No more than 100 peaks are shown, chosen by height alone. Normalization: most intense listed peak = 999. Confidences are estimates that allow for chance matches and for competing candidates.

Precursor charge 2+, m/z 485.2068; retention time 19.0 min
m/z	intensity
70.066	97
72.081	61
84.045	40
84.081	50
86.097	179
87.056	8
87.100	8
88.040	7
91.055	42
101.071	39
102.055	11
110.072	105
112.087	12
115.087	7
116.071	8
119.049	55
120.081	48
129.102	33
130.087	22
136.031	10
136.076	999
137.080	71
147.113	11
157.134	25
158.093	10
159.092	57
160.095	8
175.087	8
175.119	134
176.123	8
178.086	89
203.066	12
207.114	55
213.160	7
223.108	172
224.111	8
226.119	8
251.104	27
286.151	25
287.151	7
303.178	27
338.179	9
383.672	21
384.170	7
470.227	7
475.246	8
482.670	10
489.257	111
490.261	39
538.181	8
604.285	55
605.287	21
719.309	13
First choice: YSDDWQR, 0.99
Molecular formula: C42H56N12O15 | Calculated monoisotopic mass: 968.3988 Da | Cleavages seen: 5 of 6 | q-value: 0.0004 | Neutral mass: 968.399 Da
Marked peaks: 136.08 = imm(Y); 223.11 = a2; 175.12 = y1; 489.26 = y3; 137.08 = imm(Y) iso1; 159.09 = imm(W); 604.29 = y4; 84.05 = imm(Q-17); 490.26 = y3 iso1; 101.07 = imm(Q); 251.10 = b2; 303.18 = y2; 286.15 = y2-17; 605.29 = y4 iso1; 719.31 = y5; 112.09 = imm(R-17); 203.07 = int(SD); 158.09 = y1-17; 176.12 = y1 iso1; 160.10 = imm(W) iso1; 224.11 = a2 iso1; 88.04 = imm(D)

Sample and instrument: The digest was prepared with trypsin. Acquisition was done on Q Exactive.